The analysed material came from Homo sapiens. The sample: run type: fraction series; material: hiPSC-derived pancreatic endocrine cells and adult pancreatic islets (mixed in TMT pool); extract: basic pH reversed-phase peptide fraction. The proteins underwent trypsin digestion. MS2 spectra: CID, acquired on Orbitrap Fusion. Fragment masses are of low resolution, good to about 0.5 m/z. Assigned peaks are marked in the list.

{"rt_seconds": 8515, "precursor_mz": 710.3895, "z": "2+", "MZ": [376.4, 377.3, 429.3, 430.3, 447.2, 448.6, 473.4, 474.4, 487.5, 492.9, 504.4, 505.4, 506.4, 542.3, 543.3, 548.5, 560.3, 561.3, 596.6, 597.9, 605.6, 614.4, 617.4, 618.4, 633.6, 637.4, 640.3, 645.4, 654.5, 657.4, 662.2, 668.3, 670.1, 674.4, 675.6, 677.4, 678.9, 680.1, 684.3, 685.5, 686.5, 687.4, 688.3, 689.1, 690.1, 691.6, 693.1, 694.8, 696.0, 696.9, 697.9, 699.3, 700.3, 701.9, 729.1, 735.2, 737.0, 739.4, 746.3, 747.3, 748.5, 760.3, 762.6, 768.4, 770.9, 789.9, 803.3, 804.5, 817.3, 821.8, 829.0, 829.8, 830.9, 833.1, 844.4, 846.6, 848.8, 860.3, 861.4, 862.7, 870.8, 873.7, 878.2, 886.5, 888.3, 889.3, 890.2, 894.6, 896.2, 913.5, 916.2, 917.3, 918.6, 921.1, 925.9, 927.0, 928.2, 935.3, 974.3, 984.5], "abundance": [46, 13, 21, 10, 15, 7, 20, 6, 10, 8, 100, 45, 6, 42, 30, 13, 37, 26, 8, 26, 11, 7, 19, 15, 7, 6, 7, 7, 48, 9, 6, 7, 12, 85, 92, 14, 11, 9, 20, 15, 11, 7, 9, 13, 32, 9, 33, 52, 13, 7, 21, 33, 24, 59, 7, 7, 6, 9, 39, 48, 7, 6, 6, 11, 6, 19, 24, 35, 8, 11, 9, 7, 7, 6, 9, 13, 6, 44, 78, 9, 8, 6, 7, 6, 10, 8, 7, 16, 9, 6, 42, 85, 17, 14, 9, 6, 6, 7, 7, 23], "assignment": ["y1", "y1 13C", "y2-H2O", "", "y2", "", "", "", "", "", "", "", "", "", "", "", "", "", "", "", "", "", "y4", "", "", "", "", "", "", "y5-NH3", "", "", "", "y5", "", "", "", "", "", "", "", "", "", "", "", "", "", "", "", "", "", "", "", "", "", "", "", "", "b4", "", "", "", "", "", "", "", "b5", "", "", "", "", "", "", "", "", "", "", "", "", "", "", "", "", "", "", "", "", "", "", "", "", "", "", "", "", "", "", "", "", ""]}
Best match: (+229.16)-EEEEGAVAK(+229.16), probability 90%
Monoisotopic mass: 1418.7659 Da
Matched intensity: 14%
Backbone bonds with an ion: 4 of 8
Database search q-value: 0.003
Measured neutral mass: 1418.764 Da
Order not fixed by the main ion series: E1-E4, A6-V7